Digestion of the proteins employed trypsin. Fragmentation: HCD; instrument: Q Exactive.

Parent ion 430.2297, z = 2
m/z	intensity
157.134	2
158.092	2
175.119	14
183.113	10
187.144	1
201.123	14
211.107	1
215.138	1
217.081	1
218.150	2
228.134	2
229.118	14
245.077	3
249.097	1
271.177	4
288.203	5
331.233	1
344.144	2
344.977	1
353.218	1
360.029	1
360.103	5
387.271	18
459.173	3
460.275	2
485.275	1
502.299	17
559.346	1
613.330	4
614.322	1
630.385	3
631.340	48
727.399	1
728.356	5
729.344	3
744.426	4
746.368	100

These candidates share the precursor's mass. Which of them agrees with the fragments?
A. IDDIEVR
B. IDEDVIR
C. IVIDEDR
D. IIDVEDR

Candidate B.

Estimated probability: 99%
Ions assigned: 158.092: y1-NH3 | 175.119: y1 | 201.123: a2 | 211.107: b2-H2O | 217.081: internal-DE-CO | 229.118: b2 | 245.077: internal-DE | 271.177: y2-NH3 | 288.203: y2 | 344.144: internal-EDV | 360.103: internal-DED | 387.271: y3 | 459.173: internal-DEDV | 485.275: y4-NH3 | 502.299: y4 | 613.330: y5-H2O | 631.340: y5 | 728.356: y6-H2O | 729.344: y6-NH3 | 746.368: y6
Probably mixed in: INAVELAK, 2+, precursor 429.26. Ions: 218.150: y2 | 228.134: b2 | 331.233: y3 | 460.275: y4 | 559.346: y5 | 630.385: y6 | 744.426: y7